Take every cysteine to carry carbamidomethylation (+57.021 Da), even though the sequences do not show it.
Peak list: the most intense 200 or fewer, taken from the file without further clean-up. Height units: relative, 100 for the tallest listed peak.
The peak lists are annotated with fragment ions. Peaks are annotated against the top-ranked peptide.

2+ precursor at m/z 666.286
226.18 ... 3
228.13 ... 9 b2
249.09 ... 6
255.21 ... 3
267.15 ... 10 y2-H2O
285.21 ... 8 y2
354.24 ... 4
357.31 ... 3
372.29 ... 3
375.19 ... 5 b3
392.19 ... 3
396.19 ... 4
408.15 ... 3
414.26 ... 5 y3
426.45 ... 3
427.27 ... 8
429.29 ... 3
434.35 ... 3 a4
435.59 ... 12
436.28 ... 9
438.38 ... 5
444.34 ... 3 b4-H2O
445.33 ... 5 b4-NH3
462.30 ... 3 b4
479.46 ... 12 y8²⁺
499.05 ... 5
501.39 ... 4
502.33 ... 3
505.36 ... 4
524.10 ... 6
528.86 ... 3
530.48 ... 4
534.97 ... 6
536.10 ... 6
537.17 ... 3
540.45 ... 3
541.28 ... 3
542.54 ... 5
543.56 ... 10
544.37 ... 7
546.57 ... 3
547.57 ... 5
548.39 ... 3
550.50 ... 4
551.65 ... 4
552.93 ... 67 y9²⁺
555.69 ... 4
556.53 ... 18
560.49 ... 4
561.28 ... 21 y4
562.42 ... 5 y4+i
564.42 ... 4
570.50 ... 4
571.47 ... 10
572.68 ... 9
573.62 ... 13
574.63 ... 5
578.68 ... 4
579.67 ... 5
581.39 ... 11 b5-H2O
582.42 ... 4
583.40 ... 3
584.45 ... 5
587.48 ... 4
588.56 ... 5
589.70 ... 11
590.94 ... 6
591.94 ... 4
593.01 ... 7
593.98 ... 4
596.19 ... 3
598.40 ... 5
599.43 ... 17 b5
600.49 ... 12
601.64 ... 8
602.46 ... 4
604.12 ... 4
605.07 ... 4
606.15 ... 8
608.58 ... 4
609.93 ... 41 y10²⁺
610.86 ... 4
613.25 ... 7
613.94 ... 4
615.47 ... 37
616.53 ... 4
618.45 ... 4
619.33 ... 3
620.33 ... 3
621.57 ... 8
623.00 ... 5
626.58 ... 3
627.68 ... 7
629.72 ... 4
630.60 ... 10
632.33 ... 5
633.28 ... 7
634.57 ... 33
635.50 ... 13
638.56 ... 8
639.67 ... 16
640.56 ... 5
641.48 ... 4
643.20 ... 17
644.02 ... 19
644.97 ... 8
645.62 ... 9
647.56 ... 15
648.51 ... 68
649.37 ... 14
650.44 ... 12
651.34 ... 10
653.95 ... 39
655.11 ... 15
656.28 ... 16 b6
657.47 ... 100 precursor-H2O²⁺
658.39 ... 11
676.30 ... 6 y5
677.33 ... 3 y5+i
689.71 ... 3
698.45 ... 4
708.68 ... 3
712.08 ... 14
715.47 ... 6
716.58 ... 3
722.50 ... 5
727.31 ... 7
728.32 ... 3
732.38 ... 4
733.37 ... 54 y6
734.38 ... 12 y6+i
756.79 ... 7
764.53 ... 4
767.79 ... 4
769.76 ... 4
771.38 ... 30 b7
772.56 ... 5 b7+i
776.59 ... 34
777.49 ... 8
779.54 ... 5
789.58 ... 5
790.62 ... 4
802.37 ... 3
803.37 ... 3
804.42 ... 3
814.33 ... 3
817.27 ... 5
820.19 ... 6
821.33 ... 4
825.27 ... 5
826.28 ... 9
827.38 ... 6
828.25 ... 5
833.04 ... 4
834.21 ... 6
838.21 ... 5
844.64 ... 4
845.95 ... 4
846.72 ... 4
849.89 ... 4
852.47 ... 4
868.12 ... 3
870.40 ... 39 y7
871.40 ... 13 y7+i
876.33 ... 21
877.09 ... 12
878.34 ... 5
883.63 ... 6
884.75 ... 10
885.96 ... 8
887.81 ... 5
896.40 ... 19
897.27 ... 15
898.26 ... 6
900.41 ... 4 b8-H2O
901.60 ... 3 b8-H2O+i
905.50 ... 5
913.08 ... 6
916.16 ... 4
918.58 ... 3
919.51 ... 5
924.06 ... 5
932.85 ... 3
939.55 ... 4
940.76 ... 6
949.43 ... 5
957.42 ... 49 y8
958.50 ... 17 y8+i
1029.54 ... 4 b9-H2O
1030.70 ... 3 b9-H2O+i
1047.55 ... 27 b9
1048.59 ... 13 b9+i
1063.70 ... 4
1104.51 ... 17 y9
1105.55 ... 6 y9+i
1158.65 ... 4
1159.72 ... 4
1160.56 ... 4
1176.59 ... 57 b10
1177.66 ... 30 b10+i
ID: LNFSHGDFEEH
Probability: 99%
Mods: none | Matched intensity: 39% | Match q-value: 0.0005 | Protein's organism: Bacillus subtilis | Precursor neutral mass: 1330.557 Da | Cleavage: one end was not made by the enzyme | Order not fixed by the main ion series: none

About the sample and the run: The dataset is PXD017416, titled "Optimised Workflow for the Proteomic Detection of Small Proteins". The specimen is from Bacillus subtilis subsp. subtilis str. 168. Conditions of this sample: strain: 168 trp+; material: cells (intracellular proteins); extract: Lys-C digest; method: LTQ Orbitrap Elite, CID. The fragmentation method was CID. The fragment scans are low resolution (about ±0.5 m/z).